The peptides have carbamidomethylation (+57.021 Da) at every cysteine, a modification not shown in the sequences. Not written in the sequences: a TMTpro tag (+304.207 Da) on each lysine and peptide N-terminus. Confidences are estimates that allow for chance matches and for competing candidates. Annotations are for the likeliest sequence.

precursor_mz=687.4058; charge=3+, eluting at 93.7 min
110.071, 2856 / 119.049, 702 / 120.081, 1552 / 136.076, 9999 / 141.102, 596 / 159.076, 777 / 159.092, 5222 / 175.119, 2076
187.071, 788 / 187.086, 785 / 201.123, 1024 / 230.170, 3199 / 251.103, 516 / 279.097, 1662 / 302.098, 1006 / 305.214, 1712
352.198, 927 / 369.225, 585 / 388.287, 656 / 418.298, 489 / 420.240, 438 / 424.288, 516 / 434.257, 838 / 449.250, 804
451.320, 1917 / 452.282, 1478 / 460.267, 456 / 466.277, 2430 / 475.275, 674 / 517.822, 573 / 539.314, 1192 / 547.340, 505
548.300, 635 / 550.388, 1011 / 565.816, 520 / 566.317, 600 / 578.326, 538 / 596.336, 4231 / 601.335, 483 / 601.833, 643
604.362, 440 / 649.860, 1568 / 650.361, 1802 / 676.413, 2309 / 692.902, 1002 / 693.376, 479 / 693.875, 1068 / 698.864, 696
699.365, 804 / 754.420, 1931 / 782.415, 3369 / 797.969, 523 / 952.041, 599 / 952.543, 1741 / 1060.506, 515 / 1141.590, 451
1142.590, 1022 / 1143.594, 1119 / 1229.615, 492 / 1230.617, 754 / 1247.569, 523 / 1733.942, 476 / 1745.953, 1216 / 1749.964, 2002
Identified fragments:
* 120.081 = imm F
* 175.119 = y1
* 305.214 = whole tag
* 352.198 = y3-NH3
* 369.225 = y3
* 434.257 = b1
* 449.250 = y4-NH3
* 466.277 = y4
* 547.340 = b2
* 676.413 = y6
* 692.902 = b6^2
* 797.969 = b8^2
Sequence: ELFEKEPLPPPR, 99%
Modified residues: only the fixed ones | Theoretical neutral mass: 2059.1963 Da | Error: -0.4 ppm | Intensity explained: 18% | Backbone bonds with an ion: 6 of 11 | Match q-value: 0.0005 | Source protein: Pre-mRNA-splicing factor ISY1 homolog (ISY1, Q9ULR0) | Position in protein: 134-145 | Taxon: Homo sapiens | Order not shown by the fragments: F3-E6, P7-L8

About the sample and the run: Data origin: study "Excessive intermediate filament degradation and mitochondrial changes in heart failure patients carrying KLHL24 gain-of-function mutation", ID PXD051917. This one is from Homo sapiens. The proteins were cleaved with trypsin. These are HCD spectra acquired on Orbitrap Exploris 480.